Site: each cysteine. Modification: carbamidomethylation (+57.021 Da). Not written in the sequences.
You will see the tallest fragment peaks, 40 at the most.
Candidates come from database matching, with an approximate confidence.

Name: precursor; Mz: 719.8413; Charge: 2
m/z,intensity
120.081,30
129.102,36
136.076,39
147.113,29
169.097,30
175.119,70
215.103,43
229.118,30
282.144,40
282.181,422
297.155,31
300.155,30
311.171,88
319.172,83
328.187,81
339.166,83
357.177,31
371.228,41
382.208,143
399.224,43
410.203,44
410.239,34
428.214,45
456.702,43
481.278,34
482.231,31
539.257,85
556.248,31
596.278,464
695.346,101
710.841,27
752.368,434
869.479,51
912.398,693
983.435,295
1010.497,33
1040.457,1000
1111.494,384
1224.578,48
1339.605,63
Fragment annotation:
- 175.12: y1
- 319.17: y3
- 482.23: y4
- 539.26: y5
- 596.28: y6
- 695.35: y7
- 752.37: y8
- 912.40: y9
- 456.70: y9^2
- 983.44: y10
- 1040.46: y11
- 1111.49: y12
- 556.25: y12^2
- 1224.58: y13
- 1339.61: y14
- 215.10: b2
- 328.19: b3
- 399.22: b4
- 371.23: a4
- 710.84: precursor-H2O^2
- 229.12: internal S[Formyl]L
- 282.14: internal S[Formyl]LA-H2O
- 300.16: internal S[Formyl]LA
- 357.18: internal S[Formyl]LAG
- 136.08: imm Y
Sequence: VS[Formyl]LAGACGVGGYGSR (confidence 85%) or none of these (confidence 15%)
Elemental formula: C59H95N19O21S
Theoretical neutral mass: 1437.6671 Da
Intensity explained: 79%
Bonds covered: 13 of 14
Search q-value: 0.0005
Protein match: Keratin, type II cytoskeletal 5 (KRT5, P13647)
Protein positions: 49-63
Species: Homo sapiens
Observed mass: 1437.668 Da
Order taken from the database: G13-S14

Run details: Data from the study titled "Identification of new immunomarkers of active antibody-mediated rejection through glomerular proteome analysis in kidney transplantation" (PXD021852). In terms of species, the sample is from Homo sapiens. The peptides come from proteins digested with trypsin. Data were collected on Orbitrap Fusion Lumos.